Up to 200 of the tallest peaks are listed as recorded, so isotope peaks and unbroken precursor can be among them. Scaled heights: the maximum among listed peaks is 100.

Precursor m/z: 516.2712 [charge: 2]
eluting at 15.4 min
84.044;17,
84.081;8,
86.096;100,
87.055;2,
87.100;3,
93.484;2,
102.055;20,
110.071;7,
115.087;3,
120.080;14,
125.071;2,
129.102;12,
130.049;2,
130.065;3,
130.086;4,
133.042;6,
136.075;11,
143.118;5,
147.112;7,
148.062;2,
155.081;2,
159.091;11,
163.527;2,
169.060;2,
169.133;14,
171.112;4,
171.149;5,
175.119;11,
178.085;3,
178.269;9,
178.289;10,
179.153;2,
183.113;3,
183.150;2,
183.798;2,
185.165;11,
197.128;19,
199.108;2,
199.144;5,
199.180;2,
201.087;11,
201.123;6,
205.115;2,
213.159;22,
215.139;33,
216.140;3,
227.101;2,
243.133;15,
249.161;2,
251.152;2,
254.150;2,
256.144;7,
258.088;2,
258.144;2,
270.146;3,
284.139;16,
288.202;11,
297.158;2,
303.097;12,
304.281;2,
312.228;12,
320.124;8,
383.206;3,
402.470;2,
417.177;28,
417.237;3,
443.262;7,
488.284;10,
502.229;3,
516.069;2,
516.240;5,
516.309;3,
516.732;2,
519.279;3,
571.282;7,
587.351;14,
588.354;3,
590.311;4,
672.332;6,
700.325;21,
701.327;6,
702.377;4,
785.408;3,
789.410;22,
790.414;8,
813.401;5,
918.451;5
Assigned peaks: 175.119 is y1 +R, 288.202 is y2 +L, 488.284 is y4 +AE, 587.351 is y5 +V, 702.377 is y6 +D, 789.410 is y7 +S, 918.451 is y8 +E, 243.133 is b2 +LE, 215.139 is a2, 84.044 is immonium E-H2O, 86.096 is immonium L/I, 102.055 is immonium E, 87.100 is immonium L/I isotope, 216.140 is a2 isotope, 588.354 is y5 isotope, 790.414 is y7 isotope
Matches:
1. LESDVAELR, 0.99
Mods: none | Formula: C43H74N12O17 | Precursor mass error: -1.6 ppm | Taxon: Homo sapiens | Peptide ends: one end was not made by the enzyme

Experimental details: Sample: Homo sapiens. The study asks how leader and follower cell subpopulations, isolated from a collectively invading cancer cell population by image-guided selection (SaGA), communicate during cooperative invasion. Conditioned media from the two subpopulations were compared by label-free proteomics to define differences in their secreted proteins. Conditioned media from leader and follower cultures; label-free LC-MS/MS proteomics on Orbitrap Fusion Lumos, searched against human UniProtKB/Swiss-Prot. Conditions of this sample: material: conditioned medium; strain: follower subpopulation. Proteolysis: trypsin. Instrument: Thermo Orbitrap Fusion Lumos Tribrid; fragmentation: HCD.